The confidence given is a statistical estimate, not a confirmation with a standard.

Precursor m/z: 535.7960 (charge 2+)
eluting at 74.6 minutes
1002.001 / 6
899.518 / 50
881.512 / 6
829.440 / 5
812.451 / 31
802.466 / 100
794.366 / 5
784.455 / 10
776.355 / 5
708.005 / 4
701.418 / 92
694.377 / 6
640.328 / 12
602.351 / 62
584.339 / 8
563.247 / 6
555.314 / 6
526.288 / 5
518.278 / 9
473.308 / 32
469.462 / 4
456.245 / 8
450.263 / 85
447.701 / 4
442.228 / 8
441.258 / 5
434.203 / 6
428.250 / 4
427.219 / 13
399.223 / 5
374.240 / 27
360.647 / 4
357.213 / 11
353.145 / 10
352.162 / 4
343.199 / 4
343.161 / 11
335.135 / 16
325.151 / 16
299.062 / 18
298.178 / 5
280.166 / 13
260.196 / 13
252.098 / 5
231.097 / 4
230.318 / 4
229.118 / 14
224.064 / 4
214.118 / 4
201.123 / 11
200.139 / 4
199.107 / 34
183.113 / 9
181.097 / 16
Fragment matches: 260.196 [y2 +LK]; 374.240 [y3 +N]; 473.308 [y4 +V]; 602.351 [y5 +E]; 701.418 [y6 +V]; 802.466 [y7 +T]; 899.518 [y8 +P]; 450.263 [y8(2+)]; 357.213 [y3-NH3]; 584.339 [y5-H2O]; 784.455 [y7-H2O]; 881.512 [y8-H2O]; 441.258 [y8-H2O(2+)]; 252.098 [b3-NH3]; 352.162 [b4-H2O]; 353.145 [b4-NH3]; 794.366 [b8-NH3]; 181.097 [internal PT-H2O]; 183.113 [internal TV-H2O]; 199.107 [internal PT]; 201.123 [internal TV]; 214.118 [internal VN]; 229.118 [internal VE]; 280.166 [internal PTV-H2O]; 298.178 [internal PTV]; 325.151 [internal EVN-H2O]; 343.161 [internal EVN]; 427.219 [internal PTVE]; 442.228 [internal VEVN]; 456.245 [internal EVNL]; 526.288 [internal PTVEV]; 640.328 [internal PTVEVN]
Best candidate: GNPTVEVNLK
Probability correct: 99%
Elemental formula: C46H79N13O16 | Theoretical neutral mass: 1069.5768 Da | Mass error: +0.6 ppm | Intensity explained: 82% | Cleavages seen: 7 of 9 | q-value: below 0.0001 | Residues whose order the peaks leave open: G1-N2, L9-K10

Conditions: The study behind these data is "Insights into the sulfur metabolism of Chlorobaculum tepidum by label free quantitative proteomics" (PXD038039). Material from Chlorobaculum tepidum TLS was analysed. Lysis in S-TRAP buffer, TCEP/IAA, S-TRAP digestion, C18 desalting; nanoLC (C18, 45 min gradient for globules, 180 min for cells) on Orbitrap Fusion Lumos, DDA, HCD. Recorded for this sample: material: whole cell lysate; time: 20 hours post incubation. Digestion of the proteins employed trypsin. The technique used to fragment the peptides was HCD.